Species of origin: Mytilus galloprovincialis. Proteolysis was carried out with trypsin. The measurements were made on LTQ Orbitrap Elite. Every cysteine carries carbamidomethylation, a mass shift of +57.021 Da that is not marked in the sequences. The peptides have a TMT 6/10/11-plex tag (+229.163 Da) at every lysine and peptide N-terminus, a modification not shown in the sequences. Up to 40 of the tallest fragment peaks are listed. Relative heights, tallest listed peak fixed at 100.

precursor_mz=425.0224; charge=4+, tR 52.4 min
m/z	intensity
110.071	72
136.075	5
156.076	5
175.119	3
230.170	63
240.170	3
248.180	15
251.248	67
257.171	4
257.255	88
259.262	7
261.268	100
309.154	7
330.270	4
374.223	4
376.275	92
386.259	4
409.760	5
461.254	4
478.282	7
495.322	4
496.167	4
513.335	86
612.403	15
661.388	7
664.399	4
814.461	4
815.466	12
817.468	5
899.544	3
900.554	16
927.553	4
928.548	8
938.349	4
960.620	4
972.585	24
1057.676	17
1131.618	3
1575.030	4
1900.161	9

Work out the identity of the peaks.
110.071 is immonium H, 230.170 is intact tag, 257.171 is y2++, 374.223 is b2, 376.275 is y1, 409.760 is b4++, 461.254 is b3, 478.282 is b6-NH3++, 495.322 is y2-H2O, 513.335 is y2, 612.403 is y3, 972.585 is b6

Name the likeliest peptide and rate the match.
GSSKPGIVHK [high]

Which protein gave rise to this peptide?
Formyltetrahydrofolate dehydrogenase (MGAL_10B092201A, A0A8B6EX80), residues 285 to 294.